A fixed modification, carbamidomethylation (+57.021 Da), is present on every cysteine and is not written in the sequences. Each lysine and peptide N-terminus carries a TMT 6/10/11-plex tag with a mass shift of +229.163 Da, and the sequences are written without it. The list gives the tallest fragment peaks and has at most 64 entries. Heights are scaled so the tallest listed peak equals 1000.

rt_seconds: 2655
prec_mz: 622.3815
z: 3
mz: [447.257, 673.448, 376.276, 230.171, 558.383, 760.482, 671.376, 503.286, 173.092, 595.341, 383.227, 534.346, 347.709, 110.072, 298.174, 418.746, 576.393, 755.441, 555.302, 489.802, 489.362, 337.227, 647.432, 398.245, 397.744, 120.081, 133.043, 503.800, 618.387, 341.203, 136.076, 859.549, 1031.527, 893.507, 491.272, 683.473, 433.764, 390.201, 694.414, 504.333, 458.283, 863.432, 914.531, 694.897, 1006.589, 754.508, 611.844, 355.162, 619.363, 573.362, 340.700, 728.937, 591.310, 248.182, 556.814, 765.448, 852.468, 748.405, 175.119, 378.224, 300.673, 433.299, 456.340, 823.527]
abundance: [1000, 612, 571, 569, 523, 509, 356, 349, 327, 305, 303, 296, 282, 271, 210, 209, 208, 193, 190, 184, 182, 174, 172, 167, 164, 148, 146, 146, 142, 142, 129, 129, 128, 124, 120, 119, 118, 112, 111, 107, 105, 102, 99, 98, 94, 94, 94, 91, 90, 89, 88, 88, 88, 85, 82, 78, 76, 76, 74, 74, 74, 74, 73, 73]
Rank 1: LN(+0.98)HVAAGLVSPSLK
Estimated confidence: secure, 98%
PTMs: deamidation on N2
Formula: C79[13C]8H147N19[15N]2O23
Calculated monoisotopic mass: 1864.1188 Da
Error: +2.1 ppm
Explained intensity: 55%
Backbone bonds with an ion: 12 of 13
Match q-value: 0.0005
Protein match: Serine and arginine rich splicing factor 11 (Srsf11, A0ABK0LAC0)
Protein positions: 227-240
Protein's organism: Rattus norvegicus
Neutral mass: 1864.123 Da
Annotation: 376.276 is y1 +K, 489.362 is y2 +L, 576.393 is y3 +S, 673.448 is y4 +P, 337.227 is y4^2, 760.482 is y5 +S, 859.549 is y6 +V, 458.283 is b2 +LN(+0.98), 595.341 is b3 +H, 298.174 is b3^2, 694.414 is b4 +V, 347.709 is b4^2, 765.448 is b5 +A, 383.227 is b5^2, 418.746 is b6^2 +A, 893.507 is b7 +G, 447.257 is b7^2, 1006.589 is b8 +L, 503.800 is b8^2, 558.383 is y3-18, 110.072 is imm(H), 230.171 is whole tag

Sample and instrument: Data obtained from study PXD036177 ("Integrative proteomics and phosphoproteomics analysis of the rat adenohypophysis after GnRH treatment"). Species: Rattus norvegicus. Sample conditions: material: adenohypophysis; multiplexed conditions: negative control and GnRH (gonadorelin) treated. The digesting enzyme was trypsin. The spectra come from Q Exactive HF, and fragmentation was by HCD.